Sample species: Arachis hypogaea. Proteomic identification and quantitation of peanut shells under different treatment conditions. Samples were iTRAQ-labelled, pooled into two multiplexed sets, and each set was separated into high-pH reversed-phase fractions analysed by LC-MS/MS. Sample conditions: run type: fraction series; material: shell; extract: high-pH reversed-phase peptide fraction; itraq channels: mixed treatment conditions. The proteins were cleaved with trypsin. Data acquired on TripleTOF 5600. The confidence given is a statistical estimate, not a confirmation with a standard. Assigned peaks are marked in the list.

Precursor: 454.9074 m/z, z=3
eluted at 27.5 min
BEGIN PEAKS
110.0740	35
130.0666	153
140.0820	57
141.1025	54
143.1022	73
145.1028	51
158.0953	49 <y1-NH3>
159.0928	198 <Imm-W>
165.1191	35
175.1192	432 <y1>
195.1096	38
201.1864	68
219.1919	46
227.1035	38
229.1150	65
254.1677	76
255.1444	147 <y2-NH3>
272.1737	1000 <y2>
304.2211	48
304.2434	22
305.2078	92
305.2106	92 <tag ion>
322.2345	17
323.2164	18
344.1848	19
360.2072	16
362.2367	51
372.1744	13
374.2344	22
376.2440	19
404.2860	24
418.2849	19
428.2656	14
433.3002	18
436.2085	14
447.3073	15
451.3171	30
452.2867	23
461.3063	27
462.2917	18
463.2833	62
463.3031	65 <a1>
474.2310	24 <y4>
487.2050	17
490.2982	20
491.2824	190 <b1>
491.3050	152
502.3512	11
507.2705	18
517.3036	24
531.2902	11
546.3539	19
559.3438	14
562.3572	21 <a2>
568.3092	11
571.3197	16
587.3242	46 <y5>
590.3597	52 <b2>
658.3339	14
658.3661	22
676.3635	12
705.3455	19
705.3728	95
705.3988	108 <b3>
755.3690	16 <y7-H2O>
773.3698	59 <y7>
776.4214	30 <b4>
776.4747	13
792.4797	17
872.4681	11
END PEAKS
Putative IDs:
1) [+304.2054]-WVDALSDPR | high
PTMs: an iTRAQ 8-plex tag on the N-terminus | Chemical formula: C54[13C]7H95N16[15N]O18 | Calculated monoisotopic mass: 1361.7246 Da | Share of listed intensity explained: 57% | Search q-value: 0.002 | From protein: Catalase (Ahy_A07g034852, A0A445CCX1) | Protein positions: 452-460 | Species: Arachis hypogaea | Measured neutral mass: 1361.700 Da | Stretches of unproven order: S6-D7